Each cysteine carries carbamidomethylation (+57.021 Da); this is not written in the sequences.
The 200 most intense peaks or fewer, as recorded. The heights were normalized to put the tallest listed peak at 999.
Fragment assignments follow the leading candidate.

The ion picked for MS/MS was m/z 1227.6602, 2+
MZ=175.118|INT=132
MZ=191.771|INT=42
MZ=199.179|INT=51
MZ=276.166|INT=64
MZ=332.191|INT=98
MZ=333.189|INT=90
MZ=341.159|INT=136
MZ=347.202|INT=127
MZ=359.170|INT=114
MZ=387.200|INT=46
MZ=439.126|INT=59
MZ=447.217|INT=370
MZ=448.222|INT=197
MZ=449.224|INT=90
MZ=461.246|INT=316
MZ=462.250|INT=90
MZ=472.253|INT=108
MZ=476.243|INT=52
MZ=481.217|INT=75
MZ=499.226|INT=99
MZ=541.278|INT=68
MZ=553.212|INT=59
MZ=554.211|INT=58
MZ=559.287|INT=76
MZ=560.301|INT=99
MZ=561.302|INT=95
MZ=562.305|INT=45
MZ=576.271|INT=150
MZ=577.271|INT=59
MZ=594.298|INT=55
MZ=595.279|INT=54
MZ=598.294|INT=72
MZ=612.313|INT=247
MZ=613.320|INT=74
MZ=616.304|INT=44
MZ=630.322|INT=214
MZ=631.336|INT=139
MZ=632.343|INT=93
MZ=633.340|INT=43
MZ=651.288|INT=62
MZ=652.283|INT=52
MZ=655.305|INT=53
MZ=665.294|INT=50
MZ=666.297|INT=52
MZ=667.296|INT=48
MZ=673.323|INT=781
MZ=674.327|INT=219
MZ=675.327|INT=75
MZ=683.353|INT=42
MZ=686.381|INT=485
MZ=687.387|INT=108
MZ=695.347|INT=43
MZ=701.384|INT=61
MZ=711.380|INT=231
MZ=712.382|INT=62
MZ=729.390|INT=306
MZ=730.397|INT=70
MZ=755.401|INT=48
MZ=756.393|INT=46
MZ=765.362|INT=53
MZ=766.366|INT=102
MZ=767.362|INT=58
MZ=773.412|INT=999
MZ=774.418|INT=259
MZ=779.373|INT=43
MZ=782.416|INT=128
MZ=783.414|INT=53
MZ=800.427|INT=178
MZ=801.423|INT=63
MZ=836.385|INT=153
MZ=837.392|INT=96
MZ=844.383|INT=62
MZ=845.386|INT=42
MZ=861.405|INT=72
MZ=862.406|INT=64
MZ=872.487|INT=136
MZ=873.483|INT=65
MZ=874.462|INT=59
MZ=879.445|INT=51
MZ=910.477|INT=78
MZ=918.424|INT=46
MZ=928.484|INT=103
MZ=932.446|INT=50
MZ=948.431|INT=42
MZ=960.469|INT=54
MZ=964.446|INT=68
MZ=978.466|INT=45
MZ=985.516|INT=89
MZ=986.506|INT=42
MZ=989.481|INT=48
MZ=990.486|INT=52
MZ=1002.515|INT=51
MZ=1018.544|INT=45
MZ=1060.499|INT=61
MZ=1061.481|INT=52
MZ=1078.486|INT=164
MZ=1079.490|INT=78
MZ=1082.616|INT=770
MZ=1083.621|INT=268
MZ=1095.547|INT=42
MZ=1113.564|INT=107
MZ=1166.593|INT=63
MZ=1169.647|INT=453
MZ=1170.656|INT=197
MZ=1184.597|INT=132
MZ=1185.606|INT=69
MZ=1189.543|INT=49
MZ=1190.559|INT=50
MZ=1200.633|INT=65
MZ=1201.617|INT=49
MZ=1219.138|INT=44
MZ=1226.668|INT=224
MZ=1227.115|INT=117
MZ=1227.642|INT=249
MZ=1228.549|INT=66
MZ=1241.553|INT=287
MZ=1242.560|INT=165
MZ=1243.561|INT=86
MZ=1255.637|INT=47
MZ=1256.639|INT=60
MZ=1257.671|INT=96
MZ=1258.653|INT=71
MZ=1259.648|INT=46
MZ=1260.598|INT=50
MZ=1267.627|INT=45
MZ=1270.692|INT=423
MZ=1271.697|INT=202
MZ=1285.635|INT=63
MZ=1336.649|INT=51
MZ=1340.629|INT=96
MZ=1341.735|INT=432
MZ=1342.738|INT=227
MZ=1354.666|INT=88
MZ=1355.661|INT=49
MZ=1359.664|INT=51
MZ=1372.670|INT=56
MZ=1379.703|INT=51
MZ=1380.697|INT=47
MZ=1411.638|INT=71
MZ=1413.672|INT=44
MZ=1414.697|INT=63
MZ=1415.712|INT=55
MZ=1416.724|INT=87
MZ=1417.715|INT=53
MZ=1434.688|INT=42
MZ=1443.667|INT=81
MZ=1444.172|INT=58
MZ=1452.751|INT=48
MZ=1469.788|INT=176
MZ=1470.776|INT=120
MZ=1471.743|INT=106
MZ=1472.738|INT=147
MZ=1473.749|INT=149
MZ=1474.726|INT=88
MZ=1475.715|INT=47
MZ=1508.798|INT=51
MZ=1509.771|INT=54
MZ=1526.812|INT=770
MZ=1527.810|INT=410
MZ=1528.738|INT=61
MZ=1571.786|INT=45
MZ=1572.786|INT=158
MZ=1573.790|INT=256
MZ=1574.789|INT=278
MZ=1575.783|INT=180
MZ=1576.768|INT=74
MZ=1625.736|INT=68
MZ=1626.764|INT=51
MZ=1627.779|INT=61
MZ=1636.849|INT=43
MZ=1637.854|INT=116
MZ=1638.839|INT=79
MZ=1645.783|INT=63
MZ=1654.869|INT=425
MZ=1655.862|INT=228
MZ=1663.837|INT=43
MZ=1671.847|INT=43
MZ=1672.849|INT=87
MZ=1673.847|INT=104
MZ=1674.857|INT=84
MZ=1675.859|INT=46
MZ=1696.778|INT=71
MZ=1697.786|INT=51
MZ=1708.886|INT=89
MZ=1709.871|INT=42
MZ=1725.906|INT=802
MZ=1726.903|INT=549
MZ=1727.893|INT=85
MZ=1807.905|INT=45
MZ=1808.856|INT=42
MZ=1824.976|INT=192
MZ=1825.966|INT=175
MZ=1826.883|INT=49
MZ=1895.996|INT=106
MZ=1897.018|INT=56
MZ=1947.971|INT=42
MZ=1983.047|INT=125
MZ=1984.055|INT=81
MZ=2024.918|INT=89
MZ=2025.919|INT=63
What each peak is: 175.118 = y1, 276.166 = y2, 341.159 = b3-H2O, 347.202 = y3, 359.170 = b3, 387.200 = internal WLS, 472.253 = b4, 476.243 = y4, 541.278 = b5-H2O, 559.287 = b5, 612.313 = b6-H2O, 613.320 = b6-H2O iso1, 630.322 = b6, 686.381 = y6, 687.387 = y6 iso1, 711.380 = b7-H2O, 712.382 = b7-H2O iso1, 729.390 = b7, 730.397 = b7 iso1, 755.401 = y7-H2O, 773.412 = y7, 774.418 = y7 iso1, 782.416 = b8-H2O, 783.414 = b8-H2O iso1, 800.427 = b8, 872.487 = y8, 873.483 = y8 iso1, 910.477 = b9-H2O, 928.484 = b9, 1082.616 = y10, 1083.621 = y10 iso1, 1095.547 = b11-H2O, 1113.564 = b11, 1166.593 = b12-H2O, 1169.647 = y11, 1170.656 = y11 iso1, 1184.597 = b12, 1185.606 = b12 iso1, 1219.138 = precursor-NH3^2, 1227.642 = precursor^2, 1267.627 = b13-H2O, 1270.692 = y12, 1271.697 = y12 iso1, 1341.735 = y13, 1342.738 = y13 iso1, 1354.666 = b14-H2O, 1355.661 = b14-H2O iso1, 1372.670 = b14, 1452.751 = y14-NH3, 1469.788 = y14, 1508.798 = y15-H2O, 1509.771 = y15-NH3, 1526.812 = y15, 1527.810 = y15 iso1, 1636.849 = y16-H2O, 1637.854 = y16-NH3, 1654.869 = y16, 1655.862 = y16 iso1, 1708.886 = y17-NH3, 1725.906 = y17, 1726.903 = y17 iso1, 1727.893 = y17 iso2, 1824.976 = y18, 1825.966 = y18 iso1, 1895.996 = y19, 1983.047 = y20, 1984.055 = y20 iso1
Candidate sequences:
  ATWLSAVAQGQATSPLVSPLEATR 90%
Calculated mass: 2453.2914 Da
Precursor error: +5.9 ppm
Matched intensity: 53%
Bond coverage: 19 of 23
Order not fixed by the main ion series: A1-W3, P15-L16, P19-L20

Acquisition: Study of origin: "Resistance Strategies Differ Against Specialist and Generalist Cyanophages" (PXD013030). Sample conditions: organism: Synechococcus; treatment: cyanophage infection. Proteins were subjected to digestion with trypsin. Spectra from Q Exactive, fragmentation method HCD.